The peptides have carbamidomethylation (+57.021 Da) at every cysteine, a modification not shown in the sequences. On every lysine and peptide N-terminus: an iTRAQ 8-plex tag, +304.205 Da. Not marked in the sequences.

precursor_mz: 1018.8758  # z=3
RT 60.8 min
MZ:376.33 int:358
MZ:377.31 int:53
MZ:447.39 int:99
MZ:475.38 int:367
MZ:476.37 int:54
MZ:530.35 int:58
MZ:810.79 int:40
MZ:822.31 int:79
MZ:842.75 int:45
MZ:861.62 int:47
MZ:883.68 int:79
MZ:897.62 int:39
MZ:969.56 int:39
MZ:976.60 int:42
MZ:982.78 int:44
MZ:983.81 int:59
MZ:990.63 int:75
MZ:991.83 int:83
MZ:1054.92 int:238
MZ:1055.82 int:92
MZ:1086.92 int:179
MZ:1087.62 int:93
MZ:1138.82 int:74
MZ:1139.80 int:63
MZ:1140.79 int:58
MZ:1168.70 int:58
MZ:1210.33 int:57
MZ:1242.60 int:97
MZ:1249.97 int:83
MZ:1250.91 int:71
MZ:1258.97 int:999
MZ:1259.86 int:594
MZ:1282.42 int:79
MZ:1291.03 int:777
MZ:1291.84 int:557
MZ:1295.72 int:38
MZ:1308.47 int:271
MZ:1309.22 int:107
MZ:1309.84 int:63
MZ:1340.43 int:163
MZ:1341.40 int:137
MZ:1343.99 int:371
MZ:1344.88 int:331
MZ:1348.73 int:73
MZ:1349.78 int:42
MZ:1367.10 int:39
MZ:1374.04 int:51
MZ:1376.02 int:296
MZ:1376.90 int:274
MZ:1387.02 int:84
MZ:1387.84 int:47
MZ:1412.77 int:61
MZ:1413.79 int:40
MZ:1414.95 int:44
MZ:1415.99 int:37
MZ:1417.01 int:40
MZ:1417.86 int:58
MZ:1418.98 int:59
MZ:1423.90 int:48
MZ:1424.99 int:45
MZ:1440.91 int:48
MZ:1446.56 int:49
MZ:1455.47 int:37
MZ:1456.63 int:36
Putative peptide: AVPPVDIVFERDM[+15.9949]LTQTYELIER
Conf.: fairly high
Mods: oxidation on M13
Chemical formula: C130[13C]7H220N33[15N]O42S
Calculated mass: 3053.6050 Da
Precursor mass error: +0.2 ppm
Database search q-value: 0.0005
Protein: General transcription factor 3C polypeptide 1 (Gtf3c1, Q63505)
Neutral mass: 3053.606 Da
Order taken from the database: P3-D6, I7-E10, R11-D12, M13-E19
Peaks accounted for:
  376.33 b1+
  377.31 b1+ isotope
  447.39 a2+
  475.38 b2+
  476.37 b2+ isotope
  530.35 y4+
  842.75 y13++
  883.68 b6+
  1086.92 y17++
  1242.60 b9+ or y20++
  1291.03 y21++
  1340.43 y22++
  1376.02 b21++
  1412.77 y11+
  1413.79 y11+ isotope
  1440.91 b22++

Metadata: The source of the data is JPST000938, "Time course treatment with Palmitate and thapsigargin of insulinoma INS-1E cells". The sample was obtained from Rattus rattus. The sample: material: INS-1E insulinoma cells; strain: INS-1E. Cleaved with trypsin. Precursors were fragmented using CID; instrument: LTQ Orbitrap Velos. Fragments were measured at unit resolution, so match them within 0.5 m/z.